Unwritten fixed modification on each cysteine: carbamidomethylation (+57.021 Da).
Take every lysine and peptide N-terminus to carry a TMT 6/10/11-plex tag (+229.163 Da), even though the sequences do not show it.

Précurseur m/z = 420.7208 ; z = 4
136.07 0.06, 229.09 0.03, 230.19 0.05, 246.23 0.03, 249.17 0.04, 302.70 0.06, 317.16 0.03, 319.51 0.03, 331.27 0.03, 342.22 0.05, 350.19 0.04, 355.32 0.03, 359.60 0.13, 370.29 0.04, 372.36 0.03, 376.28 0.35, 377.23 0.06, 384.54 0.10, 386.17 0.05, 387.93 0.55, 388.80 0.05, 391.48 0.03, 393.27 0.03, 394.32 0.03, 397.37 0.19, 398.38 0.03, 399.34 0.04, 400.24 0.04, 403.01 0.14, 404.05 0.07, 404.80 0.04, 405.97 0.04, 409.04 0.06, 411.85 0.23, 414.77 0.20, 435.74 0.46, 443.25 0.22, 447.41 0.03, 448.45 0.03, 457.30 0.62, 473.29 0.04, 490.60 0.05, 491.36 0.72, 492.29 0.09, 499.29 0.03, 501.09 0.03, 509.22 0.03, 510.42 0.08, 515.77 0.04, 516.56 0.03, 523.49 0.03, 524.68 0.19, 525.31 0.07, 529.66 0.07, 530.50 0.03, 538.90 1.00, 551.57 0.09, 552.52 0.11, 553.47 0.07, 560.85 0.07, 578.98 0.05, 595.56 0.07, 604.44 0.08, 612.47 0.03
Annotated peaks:
Y immonium: 136.07
b6(3+): 359.60
y1: 376.28
y1 iso1: 377.23
y4(2+): 384.54
b1: 393.27
b7(3+): 397.37
b8(3+): 435.74
b5(2+): 457.30
y2: 491.36
y2 iso1: 492.29
b6(2+): 538.90
y3: 604.44
Suggested sequence: YMHDHYLDK (99%)
Mods: only the fixed ones | Molecular formula: C71[13C]8H116N16[15N]2O20S | Monoisotopic mass: 1678.8543 Da | Bonds covered: 5 of 8 | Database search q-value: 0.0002 | Precursor neutral mass: 1678.854 Da | Stretches of unproven order: M2-H5

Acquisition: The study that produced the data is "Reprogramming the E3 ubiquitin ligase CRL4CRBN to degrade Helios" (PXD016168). The sample originates from Homo sapiens. Conditions of this sample: run type: fraction series; strain: Jurkat; material: cells; health: T-cell acute lymphoblastic leukemia cell line; time: 4 hours; tmt channels: vehicle (DMSO) x3, ALV1 1 µM, ALV2 1 µM; fraction: 18. The digestion used trypsin. The instrument was Orbitrap Fusion Lumos, and the fragmentation method was CID. Low-resolution MS/MS; allow 0.5 m/z on fragment masses.